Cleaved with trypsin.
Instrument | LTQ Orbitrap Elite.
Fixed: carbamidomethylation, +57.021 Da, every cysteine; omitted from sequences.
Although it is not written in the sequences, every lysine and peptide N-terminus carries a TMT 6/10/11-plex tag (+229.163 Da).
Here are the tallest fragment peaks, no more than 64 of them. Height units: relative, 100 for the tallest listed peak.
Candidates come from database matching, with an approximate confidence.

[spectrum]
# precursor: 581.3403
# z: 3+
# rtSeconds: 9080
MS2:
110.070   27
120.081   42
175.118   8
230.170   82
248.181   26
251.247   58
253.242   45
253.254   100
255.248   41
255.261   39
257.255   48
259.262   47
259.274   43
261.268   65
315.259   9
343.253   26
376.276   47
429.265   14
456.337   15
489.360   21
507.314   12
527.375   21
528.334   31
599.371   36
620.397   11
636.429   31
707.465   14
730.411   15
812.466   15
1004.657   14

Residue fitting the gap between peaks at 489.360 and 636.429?
The observed gap, 147.069, agrees with the residue mass of phenylalanine (F), 147.068.

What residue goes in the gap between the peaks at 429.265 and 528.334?
The interval measures 99.069 and matches valine (V), residue mass 99.068.

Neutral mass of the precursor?
That works out to 1740.999 Da: (m/z − 1.00728) × 3.

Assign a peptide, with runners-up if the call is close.
  QAVAMTQFFIK	99%

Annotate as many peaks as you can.
| m/z | ion |
|---|---|
| 120.081 | Imm-F |
| 230.170 | tag ion |
| 376.276 | y1 |
| 429.265 | b2 |
| 489.360 | y2 |
| 528.334 | b3 |
| 599.371 | b4 |
| 636.429 | y3 |
| 730.411 | b5 |

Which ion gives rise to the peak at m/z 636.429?
Ion y3 is the peak at m/z 636.429: the last 3 residues (FIK), charge 1+.